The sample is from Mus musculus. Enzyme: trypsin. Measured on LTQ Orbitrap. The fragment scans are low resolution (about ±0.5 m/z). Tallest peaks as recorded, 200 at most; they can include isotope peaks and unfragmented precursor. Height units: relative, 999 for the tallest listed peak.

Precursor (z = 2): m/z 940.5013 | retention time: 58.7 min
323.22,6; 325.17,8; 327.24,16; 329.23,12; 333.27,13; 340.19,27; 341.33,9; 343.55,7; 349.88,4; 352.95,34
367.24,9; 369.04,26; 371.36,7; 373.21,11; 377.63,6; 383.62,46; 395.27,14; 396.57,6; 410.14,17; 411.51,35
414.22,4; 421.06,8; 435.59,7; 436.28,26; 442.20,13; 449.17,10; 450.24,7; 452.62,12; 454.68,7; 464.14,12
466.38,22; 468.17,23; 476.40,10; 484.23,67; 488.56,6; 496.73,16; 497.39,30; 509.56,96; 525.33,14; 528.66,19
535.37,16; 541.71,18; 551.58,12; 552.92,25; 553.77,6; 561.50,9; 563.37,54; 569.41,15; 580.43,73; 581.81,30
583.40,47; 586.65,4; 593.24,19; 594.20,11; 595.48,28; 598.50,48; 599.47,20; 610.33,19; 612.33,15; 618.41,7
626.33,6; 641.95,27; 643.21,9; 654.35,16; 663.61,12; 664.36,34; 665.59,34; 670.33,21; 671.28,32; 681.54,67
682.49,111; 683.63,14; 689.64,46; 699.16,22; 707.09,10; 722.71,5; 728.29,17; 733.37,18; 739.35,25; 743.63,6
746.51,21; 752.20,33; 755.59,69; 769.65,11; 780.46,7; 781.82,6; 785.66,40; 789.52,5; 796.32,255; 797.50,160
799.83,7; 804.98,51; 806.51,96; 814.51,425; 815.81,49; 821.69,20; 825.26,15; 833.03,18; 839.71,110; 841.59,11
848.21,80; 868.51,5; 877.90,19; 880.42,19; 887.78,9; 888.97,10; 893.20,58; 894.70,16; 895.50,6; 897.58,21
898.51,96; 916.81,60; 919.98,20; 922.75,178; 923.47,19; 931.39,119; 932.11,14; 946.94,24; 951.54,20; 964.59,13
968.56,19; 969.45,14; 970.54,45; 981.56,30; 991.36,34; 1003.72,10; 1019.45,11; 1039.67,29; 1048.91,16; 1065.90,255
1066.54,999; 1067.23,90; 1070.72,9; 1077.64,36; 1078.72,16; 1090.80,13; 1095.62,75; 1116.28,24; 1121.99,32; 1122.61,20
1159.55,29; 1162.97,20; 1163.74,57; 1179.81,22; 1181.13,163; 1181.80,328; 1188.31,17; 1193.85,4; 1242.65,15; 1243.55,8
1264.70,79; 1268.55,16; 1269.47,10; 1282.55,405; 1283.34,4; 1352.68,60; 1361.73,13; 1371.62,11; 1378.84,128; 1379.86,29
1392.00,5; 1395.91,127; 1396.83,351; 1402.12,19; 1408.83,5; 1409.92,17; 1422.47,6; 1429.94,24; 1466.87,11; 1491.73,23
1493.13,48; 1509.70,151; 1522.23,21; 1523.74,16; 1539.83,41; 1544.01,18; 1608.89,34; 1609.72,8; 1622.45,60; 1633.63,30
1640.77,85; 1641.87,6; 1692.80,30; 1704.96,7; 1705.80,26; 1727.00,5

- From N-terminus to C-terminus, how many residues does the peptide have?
  The peptide has 18 residues.

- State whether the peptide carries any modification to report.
  Yes - a heavy SILAC label on K18.

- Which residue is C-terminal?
  The residue is lysine (K).

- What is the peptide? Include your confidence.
  LASVLNTDPALDSELTSK(+6) - firm, 99%

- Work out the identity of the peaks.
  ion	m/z
y4-18	436.28
b5-18	466.38
b5	484.23
b6-18	580.43
y5	583.40
b6	598.50
b6 isotope	599.47
y12^2+	641.95
y6	670.33
a7	671.28
b7-17	682.49
b7-17 isotope	683.63
b8-18	796.32
y15^2+	804.98
b8	814.51
y16-18^2+	839.71
y16^2+	848.21
y8	898.51
prec-18^2+	931.39
y9-18	951.54
y10	1066.54
b11-18	1077.64
b11-18 isotope	1078.72
b11	1095.62
y11	1181.80
y12-18	1264.70
y12	1282.55
y13	1396.83
y14-18	1491.73
y14	1509.70
b15	1539.83
y15	1608.89
y15 isotope	1609.72
b16	1640.77
b16 isotope	1641.87

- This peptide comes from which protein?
  Dipeptidyl peptidase 3 (Dpp3, Q99KK7), residues 216 to 233 (other genes whose proteins hold it: 1).

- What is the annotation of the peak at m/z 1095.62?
  At m/z 1095.62 the ion is b11, which denotes the first 11 residues (LASVLNTDPAL), charge 1+.

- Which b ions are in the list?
  b5, b6, b8, b11, b15 and b16.

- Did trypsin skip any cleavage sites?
  No.